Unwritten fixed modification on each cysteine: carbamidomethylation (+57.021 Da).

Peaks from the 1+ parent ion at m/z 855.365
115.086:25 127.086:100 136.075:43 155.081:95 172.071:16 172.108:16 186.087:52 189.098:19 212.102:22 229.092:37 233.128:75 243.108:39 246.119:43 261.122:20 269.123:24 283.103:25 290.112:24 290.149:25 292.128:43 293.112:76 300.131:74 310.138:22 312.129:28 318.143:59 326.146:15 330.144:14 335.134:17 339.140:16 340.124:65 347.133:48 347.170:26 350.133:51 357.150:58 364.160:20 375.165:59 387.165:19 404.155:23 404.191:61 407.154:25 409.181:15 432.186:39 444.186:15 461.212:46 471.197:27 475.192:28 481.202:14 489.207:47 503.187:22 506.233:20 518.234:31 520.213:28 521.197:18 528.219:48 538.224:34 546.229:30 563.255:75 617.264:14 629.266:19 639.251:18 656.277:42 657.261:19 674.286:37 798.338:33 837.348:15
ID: GPYGGGGQY, almost certain, 99%
Theoretical neutral mass: 854.3559 Da | Residues the ladder does not order: none
Fragment matches: y2 = 310.14, y5 = 481.20, y6 = 538.22, y8 = 798.34, b2 = 155.08, b3 = 318.14, b4 = 375.17, b5 = 432.19, b6 = 489.21, b7 = 546.23, b8 = 674.29, y2-H2O = 292.13, y4-NH3 = 407.15, y6-NH3 = 521.20, b4-H2O = 357.15, b6-H2O = 471.20, b7-H2O = 528.22, b8-H2O = 656.28, b8-NH3 = 657.26, a2 = 127.09, a3 = 290.15, a4 = 347.17, a5 = 404.19, a6 = 461.21, a7 = 518.23, precursor-H2O = 837.35, internal GGG = 172.07, internal GGGG = 229.09, internal GGQ = 243.11, internal GGGQ = 300.13, internal YGGG = 335.13, imm(Y) = 136.08

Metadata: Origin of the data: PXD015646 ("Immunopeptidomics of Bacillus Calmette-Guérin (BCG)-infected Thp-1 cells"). The peptides under study were measured in the absence of a protease digestion step. Acquisition instrument: Orbitrap Fusion Lumos.